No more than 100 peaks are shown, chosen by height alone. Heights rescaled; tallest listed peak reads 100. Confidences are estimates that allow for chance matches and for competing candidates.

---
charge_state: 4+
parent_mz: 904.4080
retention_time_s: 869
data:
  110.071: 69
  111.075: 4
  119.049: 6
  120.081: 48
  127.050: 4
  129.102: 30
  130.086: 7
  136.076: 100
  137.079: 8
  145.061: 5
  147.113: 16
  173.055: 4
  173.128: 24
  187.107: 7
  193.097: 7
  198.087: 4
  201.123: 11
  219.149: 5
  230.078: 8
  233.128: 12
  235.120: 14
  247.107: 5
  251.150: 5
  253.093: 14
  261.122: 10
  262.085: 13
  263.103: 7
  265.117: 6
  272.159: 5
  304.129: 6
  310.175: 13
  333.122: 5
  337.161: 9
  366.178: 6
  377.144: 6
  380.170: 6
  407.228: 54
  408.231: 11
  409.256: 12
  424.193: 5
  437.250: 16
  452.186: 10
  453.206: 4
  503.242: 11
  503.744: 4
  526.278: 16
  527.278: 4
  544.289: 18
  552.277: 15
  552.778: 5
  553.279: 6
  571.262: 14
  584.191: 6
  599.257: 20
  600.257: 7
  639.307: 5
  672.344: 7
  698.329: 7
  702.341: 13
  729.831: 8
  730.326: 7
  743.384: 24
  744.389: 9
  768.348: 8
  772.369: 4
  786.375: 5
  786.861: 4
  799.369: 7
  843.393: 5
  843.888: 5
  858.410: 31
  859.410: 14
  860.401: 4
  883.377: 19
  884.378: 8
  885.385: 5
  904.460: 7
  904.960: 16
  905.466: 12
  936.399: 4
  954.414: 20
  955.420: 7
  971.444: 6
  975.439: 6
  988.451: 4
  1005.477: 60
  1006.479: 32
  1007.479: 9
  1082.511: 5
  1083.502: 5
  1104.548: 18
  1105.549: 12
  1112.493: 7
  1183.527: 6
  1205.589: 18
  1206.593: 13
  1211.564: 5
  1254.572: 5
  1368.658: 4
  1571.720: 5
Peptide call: VSIHDSEDAKFNDINM(+15.99)ANGN(+0.98)GYTVFDAQHPYK, likely, 75% or VSIHDSEDAKFNDINM(+15.99)AN(+0.98)GNGYTVFDAQHPYK, unlikely, 10%
Observed mass: 3613.603 Da
What each peak is (best match):
imm Y	136.076
imm H	110.071
y8	1005.477
y3	407.228
imm F	120.081
y8 iso1	1006.479
y7	858.410
y1-H2O	129.102
int SI-CO	173.128
y6	743.384
b9	954.414
b8	883.377
y9	1104.548
y10	1205.589
y4	544.289
y4-H2O	526.278
b4	437.250
y1	147.113
b5	552.277
int HP	235.120
y15+++	571.262
y7 iso1	859.410
int HD	253.093
y2	310.175
y10 iso1	1206.593
int NM(+15.99)	262.085
int PY-CO	233.128
y9 iso1	1105.549
a4	409.256
y3 iso1	408.231
y8++	503.242
int SI	201.123
int PY	261.122
int DAQH	452.186
y8 iso2	1007.479
int AQH	337.161
y6 iso1	744.389
b13++	729.831
b8 iso1	884.378
b7	768.348
imm Y iso1	137.079
int ND	230.078
b2	187.107
int FD	263.103
y1-NH3	130.086
y5	672.344
b9 iso1	955.420
y14++	799.369
b13++ iso1	730.326
int YT	265.117
int FND	377.144
int IHD	366.178
b5 iso1	553.279
int YT-H2O	247.107
int NM(+15.99)A	333.122
b10	1082.511
int IH	251.150
b15++ iso1	843.888
b8 iso2	885.385
b14++	786.375
b6	639.307
int GN(+0.98)-CO	145.061
b14	1571.720
b15++	843.393
b11-H2O	1211.564
y4-H2O iso1	527.278
int SIHD	453.206
y11	1368.658
y8++ iso1	503.744
int GN(+0.98)	173.055
y8-NH3	988.451
imm H iso1	111.075
b9-H2O	936.399

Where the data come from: The digest was prepared with trypsin. Note that the instrument was Q Exactive.